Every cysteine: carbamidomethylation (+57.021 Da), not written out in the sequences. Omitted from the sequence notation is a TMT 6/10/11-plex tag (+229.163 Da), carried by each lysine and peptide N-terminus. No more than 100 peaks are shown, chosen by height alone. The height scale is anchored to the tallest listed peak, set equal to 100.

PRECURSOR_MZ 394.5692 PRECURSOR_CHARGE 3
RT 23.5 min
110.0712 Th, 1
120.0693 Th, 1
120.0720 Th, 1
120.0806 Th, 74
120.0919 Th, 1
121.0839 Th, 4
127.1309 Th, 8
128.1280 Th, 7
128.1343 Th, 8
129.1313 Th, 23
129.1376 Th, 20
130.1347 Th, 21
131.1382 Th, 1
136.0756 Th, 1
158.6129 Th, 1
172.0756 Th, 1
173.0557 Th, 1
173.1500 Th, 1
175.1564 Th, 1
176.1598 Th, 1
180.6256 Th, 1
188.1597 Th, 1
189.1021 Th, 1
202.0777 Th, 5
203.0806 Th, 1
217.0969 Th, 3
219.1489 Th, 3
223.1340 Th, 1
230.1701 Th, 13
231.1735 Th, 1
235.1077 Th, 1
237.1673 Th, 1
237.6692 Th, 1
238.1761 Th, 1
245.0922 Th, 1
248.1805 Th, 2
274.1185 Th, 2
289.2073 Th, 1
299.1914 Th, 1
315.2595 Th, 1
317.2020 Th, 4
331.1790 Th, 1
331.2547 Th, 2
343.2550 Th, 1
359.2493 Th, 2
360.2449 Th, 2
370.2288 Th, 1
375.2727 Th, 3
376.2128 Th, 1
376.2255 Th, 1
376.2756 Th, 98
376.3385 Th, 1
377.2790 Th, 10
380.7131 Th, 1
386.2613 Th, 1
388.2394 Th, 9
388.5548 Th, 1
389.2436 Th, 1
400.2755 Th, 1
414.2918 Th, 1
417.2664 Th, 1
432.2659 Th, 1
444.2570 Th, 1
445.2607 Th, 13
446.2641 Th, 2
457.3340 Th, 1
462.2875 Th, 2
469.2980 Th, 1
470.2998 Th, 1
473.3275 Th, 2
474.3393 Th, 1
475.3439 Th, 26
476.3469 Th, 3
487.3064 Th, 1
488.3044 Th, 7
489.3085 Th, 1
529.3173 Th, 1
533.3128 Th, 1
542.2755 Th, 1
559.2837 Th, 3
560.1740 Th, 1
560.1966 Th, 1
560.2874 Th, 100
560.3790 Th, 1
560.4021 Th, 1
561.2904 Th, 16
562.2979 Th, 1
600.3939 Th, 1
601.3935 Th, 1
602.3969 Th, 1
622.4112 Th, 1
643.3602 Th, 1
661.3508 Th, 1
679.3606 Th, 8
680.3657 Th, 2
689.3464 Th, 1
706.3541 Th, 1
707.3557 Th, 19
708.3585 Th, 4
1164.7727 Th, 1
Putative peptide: SAGDFVK 99%
Mods: only the fixed ones
Molecular formula: C48[13C]8H90N10[15N]2O15
Calculated monoisotopic mass: 1180.6858 Da
Precursor mass error: +0.0 ppm
Cleavages seen: 6 of 6
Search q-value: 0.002
Order taken from the database: none
Fragment matches: 120.08 immonium F; 121.08 immonium F iso1; 127.13 reporter ion; 128.13 reporter ion; 128.13 reporter ion; 129.13 reporter ion; 129.14 reporter ion; 130.13 reporter ion; 131.14 reporter ion; 173.06 int GD; 230.17 whole tag; 231.17 whole tag iso1; 238.18 y2++; 289.21 a1; 317.20 b1; 359.25 y1-NH3; 360.24 a2; 370.23 b2-H2O; 376.28 y1; 377.28 y1 iso1; 388.24 b2; 389.24 b2 iso1; 417.27 a3; 445.26 b3; 446.26 b3 iso1; 457.33 y2-H2O; 475.34 y2; 476.35 y2 iso1; 542.28 b4-H2O; 560.29 b4; 561.29 b4 iso1; 562.30 b4 iso2; 622.41 y3; 679.36 a5; 680.37 a5 iso1; 689.35 b5-H2O; 707.36 b5; 708.36 b5 iso1

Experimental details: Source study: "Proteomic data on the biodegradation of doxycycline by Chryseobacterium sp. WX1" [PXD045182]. Biological source: Chryseobacterium sp. P567. Sample details: strain: WX1; material: cells; time: 24 h; medium: doxycycline degradation medium. Proteolysis: trypsin. Precursors were fragmented using HCD; instrument: Orbitrap Exploris 480.